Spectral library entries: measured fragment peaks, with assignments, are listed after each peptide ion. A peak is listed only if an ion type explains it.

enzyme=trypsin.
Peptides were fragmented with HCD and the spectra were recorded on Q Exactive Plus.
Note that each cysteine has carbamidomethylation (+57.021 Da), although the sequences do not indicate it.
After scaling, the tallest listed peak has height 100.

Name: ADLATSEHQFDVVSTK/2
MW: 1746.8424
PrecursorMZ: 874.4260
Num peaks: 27
129.102 54 y(1)-H2O
130.086 32 y(1)-NH3
147.113 66 y(1)
248.161 50 y(2)
300.154 74 b(3)
335.193 100 y(3)
371.192 15 b(4)
434.260 33 y(4)
528.220 13 int. HQFD
530.772 25 y(9)++
533.327 57 y(5)
608.268 12 b(11)++
638.809 13 y(11)++
689.332 23 y(12)++
772.381 14 y(14)-H2O++
781.387 36 y(14)++
795.413 39 y(7)
825.365 27 b(8)
865.417 26 precursor-H2O++
923.478 37 y(8)
953.427 29 b(9)
1060.544 47 y(9)
1215.516 57 b(11)
1276.602 36 y(11)
1314.595 51 b(12)
1377.657 39 y(12)
1413.659 28 b(13)
Confidence: 99%

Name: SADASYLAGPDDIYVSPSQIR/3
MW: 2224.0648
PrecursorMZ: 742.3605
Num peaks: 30
131.081 6 a(2)
136.076 49 immonium Y
159.076 8 b(2)
175.119 8 y(1)
185.091 4 int. SP
270.108 4 int. GPD
274.103 15 b(3)
300.676 15 y(5)++
313.150 4 int. PSQ
328.113 12 int. PDD
344.191 4 y(6)++
345.141 6 b(4)
385.135 14 int. GPDD
414.162 4 b(5)-H2O
503.295 9 y(4)
577.222 7 b(6)-H2O
583.319 5 y(5)-NH3
595.235 5 b(6)
600.347 55 y(5)
670.351 4 y(6)-NH3
687.378 100 y(6)
690.307 10 b(7)-H2O
708.319 7 b(7)
761.347 7 b(8)-H2O
779.357 6 b(8)
786.446 60 y(7)
818.368 4 b(9)-H2O
949.509 55 y(8)
1062.599 6 y(9)
1163.476 5 b(12)
Confidence: 99%

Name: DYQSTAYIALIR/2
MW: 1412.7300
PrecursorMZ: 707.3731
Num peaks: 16
136.076 32 immonium Y
175.119 34 y(1)
251.102 78 a(2)
279.098 18 b(2)
288.202 11 y(2)
401.287 11 y(3)
407.154 11 b(3)
472.325 25 y(4)
559.322 15 y(10)-H2O++
585.410 24 y(5)
748.471 48 y(6)
819.508 46 y(7)
920.555 39 y(8)
1007.586 100 y(9)
1118.614 12 y(10)-NH3
1135.653 19 y(10)
Confidence: 99%